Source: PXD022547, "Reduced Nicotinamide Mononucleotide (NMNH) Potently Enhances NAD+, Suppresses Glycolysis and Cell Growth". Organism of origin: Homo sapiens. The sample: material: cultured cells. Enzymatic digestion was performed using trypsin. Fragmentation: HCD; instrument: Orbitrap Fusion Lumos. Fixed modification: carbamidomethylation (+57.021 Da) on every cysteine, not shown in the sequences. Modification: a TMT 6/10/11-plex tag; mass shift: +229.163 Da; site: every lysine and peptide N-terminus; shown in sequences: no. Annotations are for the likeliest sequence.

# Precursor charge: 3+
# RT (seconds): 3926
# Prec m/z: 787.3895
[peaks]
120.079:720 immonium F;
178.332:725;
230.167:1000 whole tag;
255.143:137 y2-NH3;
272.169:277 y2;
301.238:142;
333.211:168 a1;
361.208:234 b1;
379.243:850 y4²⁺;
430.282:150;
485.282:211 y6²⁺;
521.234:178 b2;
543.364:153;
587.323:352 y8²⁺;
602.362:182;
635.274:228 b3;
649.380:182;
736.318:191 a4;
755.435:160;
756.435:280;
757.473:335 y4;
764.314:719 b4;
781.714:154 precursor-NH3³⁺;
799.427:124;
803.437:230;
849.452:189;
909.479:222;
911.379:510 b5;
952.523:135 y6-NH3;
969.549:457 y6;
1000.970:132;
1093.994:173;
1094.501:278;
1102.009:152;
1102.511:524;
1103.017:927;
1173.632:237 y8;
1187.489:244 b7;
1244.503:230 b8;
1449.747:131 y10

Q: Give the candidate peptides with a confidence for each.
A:
1) MCNEFFEGFPDKQPR	99%

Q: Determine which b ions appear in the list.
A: b1, b2, b3, b4, b5, b7 and b8.

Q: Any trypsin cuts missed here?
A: Yes; the enzyme missed 1, after K12.